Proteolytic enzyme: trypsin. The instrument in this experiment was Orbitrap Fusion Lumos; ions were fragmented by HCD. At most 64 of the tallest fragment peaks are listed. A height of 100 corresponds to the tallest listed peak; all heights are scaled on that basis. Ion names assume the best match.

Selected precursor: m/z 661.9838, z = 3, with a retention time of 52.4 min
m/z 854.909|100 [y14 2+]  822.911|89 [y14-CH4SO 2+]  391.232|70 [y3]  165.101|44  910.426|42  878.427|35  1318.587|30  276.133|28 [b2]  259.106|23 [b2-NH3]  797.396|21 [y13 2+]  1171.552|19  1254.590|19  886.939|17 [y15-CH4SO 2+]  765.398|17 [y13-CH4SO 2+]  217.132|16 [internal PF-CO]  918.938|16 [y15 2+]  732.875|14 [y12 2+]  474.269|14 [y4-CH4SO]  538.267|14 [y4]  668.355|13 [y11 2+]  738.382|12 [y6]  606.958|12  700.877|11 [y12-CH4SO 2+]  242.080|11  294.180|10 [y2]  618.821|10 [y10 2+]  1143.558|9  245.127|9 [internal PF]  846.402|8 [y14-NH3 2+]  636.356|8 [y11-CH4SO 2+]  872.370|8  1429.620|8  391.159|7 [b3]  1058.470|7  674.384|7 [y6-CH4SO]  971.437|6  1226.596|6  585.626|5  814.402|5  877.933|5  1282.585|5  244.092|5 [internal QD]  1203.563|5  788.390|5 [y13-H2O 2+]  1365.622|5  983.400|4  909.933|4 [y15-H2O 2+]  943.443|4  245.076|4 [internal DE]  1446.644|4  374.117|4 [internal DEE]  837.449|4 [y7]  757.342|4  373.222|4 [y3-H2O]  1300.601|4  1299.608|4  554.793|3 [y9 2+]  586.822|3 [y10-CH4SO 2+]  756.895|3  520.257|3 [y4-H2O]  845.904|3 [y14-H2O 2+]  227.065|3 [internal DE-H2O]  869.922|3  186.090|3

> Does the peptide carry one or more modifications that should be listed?
Affirmative: oxidation on M13.

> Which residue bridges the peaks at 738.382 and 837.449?
It works out to 99.067, which fits valine (V) (residue mass 99.068).

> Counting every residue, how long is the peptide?
16 residues long.

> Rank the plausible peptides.
FQDEEVQRDVSIM[Oxidation]PFK
How sure: confident, 99%

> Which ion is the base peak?
You are looking at y14 2+ at m/z 854.909, which corresponds to the last 14 residues (DEEVQRDVSIMPFK), charge 2+.

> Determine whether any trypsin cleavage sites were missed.
missed=1; after R8.

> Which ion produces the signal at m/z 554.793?
Peak m/z 554.793 -> y9 2+: the last 9 residues (RDVSIMPFK), charge 2+.